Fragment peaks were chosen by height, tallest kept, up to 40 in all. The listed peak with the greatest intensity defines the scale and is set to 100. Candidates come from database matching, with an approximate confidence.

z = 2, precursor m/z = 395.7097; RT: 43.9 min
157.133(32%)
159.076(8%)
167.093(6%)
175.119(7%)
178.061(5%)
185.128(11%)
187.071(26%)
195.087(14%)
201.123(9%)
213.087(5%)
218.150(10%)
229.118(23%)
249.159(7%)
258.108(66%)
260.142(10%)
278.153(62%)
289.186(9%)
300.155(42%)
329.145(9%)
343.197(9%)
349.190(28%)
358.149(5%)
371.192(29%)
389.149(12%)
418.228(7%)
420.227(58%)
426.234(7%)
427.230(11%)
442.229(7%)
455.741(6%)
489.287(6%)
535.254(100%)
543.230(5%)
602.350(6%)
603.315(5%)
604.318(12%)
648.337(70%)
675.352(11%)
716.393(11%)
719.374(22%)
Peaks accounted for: y(2) at 278.153 | y(3) at 349.190 | y(4) at 420.227 | y(5) at 535.254 | y(6) at 648.337 | y(7) at 719.374 | b(4) at 371.192 | b(5) at 442.229 | y(2)-H2O at 260.142 | a(4) at 343.197 | internal AI-CO at 157.133 | internal DA-CO at 159.076 | internal AI at 185.128 | internal DA at 187.071 | internal ID-CO at 201.123 | internal ID at 229.118 | internal DAA at 258.108 | internal AID at 300.155 | internal DAAM at 389.149
Rank 1: AAIDAAMK, probability 0.99
Mass error: -0.8 ppm
Cleavages seen: 6 of 7

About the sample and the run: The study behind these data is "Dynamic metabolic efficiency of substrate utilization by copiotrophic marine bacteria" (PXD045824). Organisms in this study: Alteromonas macleodii and Ruegeria pomeroyi DSS-3. Experimental condition: strain: DSS-3; material: cells; medium: acetate. The peptides result from digestion with trypsin. Spectrometer: Orbitrap Fusion.